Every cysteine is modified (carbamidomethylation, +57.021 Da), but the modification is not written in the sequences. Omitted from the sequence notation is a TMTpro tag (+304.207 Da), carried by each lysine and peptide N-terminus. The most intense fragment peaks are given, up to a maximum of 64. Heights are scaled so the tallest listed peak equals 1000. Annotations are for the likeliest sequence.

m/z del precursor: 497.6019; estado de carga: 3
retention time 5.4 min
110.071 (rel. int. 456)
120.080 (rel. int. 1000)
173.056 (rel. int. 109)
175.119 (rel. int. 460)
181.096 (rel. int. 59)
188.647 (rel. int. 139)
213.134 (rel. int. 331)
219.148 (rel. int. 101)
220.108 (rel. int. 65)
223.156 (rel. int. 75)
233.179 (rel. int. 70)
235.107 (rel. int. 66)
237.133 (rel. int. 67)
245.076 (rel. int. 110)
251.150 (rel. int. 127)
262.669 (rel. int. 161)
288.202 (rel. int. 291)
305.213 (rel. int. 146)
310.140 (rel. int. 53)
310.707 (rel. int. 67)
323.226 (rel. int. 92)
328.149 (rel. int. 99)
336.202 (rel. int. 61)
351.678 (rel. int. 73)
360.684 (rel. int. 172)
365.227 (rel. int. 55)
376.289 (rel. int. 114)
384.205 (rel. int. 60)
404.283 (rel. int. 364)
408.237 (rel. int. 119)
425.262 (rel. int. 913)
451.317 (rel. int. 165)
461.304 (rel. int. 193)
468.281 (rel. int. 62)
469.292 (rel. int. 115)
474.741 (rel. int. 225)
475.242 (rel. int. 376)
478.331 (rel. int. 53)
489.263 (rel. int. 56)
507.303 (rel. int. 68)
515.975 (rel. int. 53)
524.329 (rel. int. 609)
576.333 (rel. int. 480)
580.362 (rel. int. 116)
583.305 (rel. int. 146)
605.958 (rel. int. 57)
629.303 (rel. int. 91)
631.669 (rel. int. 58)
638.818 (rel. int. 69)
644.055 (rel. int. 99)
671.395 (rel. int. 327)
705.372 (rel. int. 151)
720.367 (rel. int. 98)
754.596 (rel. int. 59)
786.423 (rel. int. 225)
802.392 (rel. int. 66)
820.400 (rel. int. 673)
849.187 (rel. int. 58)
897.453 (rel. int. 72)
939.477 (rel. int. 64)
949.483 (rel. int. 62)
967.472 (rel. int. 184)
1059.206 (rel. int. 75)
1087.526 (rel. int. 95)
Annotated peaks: {"y(1)": 175.119, "y(2)": 288.202, "y(3)": 425.262, "y(3)++": 213.134, "y(4)": 524.329, "y(4)++": 262.669, "y(5)": 671.395, "y(5)++": 336.202, "y(6)": 786.423, "b(1)": 404.283, "b(2)": 461.304, "b(3)": 576.333, "b(4)": 705.372, "b(5)": 820.400, "b(6)": 967.472, "y(3)-NH3": 408.237, "y(4)-NH3": 507.303, "y(7)-H2O": 897.453, "b(5)-H2O": 802.392, "a(1)": 376.289, "a(6)": 939.477, "internal GD": 173.056, "internal HL-CO": 223.156, "internal VH": 237.133, "internal DE": 245.076, "internal HL": 251.150, "internal FVH": 384.205, "imm(H)": 110.071, "imm(F)": 120.080, "tag ion": 305.213}
Possible sequences: {"VGDEDFVHLR": 0.99}
Mods: only the fixed ones; Elemental formula: C60[13C]7H104N16[15N]2O20; Monoisotopic mass: 1489.7850 Da; Precursor mass error: -0.7 ppm; Bond coverage: 9 of 9; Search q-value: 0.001; Species: Homo sapiens; Neutral mass: 1489.784 Da; Stretches of unproven order: none

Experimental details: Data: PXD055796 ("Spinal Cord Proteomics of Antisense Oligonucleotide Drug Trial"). The specimen is from Homo sapiens. Recorded for this sample: run type: fraction series; material: spinal cord tissue; extract: high-pH reversed-phase peptide fraction; fraction: 54. The protease here was trypsin. Instrument used: Orbitrap Astral. Fragmentation used: HCD.